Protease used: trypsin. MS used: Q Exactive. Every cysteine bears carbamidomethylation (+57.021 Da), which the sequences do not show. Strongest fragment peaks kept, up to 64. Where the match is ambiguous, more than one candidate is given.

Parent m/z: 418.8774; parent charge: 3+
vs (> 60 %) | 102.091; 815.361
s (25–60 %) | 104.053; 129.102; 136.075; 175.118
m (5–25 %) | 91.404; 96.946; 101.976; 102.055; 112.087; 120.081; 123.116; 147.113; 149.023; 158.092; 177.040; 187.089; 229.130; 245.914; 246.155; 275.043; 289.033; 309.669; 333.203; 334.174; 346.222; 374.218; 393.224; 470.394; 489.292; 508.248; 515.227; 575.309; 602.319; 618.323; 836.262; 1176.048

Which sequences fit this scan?
RGFKEEDFAR (prob. 99%)

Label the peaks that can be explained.
102.06 -> immonium E, 112.09 -> immonium R-NH3, 120.08 -> immonium F, 158.09 -> y1-NH3, 175.12 -> y1, 229.13 -> y2-NH3, 246.16 -> y2, 309.67 -> b5²⁺, 333.20 -> a3, 393.22 -> y3, 489.29 -> b4, 508.25 -> y4

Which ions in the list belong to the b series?
b4 and b5.